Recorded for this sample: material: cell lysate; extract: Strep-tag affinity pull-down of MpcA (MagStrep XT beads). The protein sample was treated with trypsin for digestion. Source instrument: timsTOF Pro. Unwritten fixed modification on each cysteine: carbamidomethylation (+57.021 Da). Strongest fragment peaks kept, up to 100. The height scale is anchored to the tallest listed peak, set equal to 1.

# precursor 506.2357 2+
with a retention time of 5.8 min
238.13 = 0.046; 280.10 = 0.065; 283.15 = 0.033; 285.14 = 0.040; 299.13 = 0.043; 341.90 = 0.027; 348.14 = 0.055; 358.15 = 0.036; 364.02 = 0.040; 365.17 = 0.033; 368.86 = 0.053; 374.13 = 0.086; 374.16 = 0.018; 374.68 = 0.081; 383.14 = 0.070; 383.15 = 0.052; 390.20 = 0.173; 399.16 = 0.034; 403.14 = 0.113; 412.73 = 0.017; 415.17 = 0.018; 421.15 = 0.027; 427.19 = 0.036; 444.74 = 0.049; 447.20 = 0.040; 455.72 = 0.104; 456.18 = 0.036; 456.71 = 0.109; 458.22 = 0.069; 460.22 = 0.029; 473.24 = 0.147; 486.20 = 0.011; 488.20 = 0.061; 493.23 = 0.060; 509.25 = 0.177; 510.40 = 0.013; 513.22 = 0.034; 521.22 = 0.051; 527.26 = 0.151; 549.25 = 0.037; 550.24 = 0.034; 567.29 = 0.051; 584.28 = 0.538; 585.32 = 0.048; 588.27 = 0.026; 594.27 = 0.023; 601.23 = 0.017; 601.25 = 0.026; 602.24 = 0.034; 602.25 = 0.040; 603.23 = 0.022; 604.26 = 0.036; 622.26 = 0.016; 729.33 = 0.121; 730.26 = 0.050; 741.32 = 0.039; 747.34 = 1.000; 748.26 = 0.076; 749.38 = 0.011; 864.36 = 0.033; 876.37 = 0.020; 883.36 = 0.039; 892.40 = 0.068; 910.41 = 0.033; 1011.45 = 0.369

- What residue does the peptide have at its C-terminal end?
  That is lysine (K).

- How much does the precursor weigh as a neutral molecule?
  Using (m/z − 1.00728) × 2, the mass is 1010.457 Da.

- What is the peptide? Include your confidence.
  TYYGHGADK
Certainty: 90%
Close rivals: none in contention

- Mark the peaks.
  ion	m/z
int(YGH)	358.15
y(7)-H2O++	365.17
y(4)	390.20
y(5)-H2O	509.25
int(YYGH)	521.22
y(5)	527.26
y(6)	584.28
a(5)	594.27
b(5)-H2O	604.26
b(5)	622.26
y(7)-H2O	729.33
y(7)	747.34
y(8)-H2O	892.40
y(8)	910.41
p	1011.45